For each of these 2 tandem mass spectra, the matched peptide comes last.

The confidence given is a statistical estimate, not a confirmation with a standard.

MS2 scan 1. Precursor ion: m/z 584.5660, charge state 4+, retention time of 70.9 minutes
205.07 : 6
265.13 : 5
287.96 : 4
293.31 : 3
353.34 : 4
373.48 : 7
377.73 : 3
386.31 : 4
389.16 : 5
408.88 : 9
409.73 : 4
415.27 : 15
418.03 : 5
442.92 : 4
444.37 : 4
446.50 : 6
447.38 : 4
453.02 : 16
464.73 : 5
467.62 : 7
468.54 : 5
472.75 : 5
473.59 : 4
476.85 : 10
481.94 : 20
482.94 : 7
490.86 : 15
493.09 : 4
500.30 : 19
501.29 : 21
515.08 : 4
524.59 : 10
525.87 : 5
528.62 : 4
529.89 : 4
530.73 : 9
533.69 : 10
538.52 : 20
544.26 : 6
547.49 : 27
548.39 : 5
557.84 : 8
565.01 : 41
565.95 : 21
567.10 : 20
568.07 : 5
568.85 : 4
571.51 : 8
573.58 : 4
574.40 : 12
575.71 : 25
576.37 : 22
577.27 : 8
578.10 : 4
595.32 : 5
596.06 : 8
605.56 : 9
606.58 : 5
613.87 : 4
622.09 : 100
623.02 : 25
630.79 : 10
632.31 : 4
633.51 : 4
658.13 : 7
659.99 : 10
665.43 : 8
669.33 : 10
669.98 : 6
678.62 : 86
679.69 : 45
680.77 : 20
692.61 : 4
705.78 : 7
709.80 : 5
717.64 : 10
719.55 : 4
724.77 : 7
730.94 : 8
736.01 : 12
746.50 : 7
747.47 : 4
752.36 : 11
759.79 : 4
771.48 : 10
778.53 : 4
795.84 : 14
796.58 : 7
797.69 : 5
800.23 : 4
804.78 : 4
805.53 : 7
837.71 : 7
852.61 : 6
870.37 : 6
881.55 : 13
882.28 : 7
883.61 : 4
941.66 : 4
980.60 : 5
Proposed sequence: GKFLQGDSFLNEDLNQLIKR
Chance of being right: 0.99
Matched peaks: 415.27: y10+++, 490.86: b9++, 500.30: y8++, 530.73: y13+++, 538.52: b10-H2O++, 547.49: b10++, 565.01: y9++, 574.40: b5, 622.09: y10++, 630.79: y16+++, 659.99: b12-H2O++, 678.62: y11++, 717.64: y18+++ or b13-H2O++, 746.50: b7, 747.47: b7 13C, 752.36: y12++, 771.48: y6, 795.84: y13++, 881.55: y15++, 980.60: b9

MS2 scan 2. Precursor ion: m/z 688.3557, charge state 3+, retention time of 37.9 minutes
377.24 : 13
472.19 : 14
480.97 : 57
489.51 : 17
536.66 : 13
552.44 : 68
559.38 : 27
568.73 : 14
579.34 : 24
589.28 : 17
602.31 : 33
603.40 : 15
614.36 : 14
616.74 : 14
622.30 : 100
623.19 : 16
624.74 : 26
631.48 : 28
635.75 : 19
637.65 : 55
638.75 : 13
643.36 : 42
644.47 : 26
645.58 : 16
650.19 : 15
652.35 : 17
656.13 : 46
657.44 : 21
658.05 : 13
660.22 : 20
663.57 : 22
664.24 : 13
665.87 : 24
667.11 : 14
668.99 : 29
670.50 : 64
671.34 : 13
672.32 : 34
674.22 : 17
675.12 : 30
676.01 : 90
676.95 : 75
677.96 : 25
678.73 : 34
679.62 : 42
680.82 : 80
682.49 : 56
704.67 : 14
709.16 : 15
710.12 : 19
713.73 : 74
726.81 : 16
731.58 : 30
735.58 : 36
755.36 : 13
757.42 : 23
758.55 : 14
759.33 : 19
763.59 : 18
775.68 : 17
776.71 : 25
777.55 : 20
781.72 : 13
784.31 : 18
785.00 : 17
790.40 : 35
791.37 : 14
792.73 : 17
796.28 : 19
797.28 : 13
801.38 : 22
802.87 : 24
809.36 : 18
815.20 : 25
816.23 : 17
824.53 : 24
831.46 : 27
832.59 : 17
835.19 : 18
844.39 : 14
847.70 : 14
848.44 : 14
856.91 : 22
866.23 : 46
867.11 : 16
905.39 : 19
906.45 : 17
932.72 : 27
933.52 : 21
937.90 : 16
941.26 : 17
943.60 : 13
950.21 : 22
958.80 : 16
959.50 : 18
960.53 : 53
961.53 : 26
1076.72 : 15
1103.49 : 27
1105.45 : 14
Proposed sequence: (pyro)-QGLLDKHGKPTDSTPATWK
Chance of being right: 0.99
Matched peaks: 377.24: b4-H2O, 480.97: b9++, 552.44: y10++, 602.31: y5, 603.40: y5 13C, 637.65: b12++, 680.82: b13++, 682.49: prec-H2O+++, 713.73: y13++, 731.58: b14++, 757.42: b7-H2O, 758.55: b7-H2O 13C, 790.40: y7, 791.37: y7 13C, 835.19: y15++, 866.23: b17++, 905.39: y8, 960.53: b9, 961.53: b9 13C, 1103.49: y10

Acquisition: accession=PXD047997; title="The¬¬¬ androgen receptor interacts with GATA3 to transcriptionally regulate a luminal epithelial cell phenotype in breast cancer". Biological source: Homo sapiens. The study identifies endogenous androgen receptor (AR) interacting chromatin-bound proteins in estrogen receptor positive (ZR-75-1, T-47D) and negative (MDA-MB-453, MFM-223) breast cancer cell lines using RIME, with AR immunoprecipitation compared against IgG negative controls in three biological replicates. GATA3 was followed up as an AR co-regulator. The protease here was trypsin. How were the spectra acquired? On LTQ Orbitrap Velos, using CID. Low-resolution MS/MS; allow 0.5 m/z on fragment masses.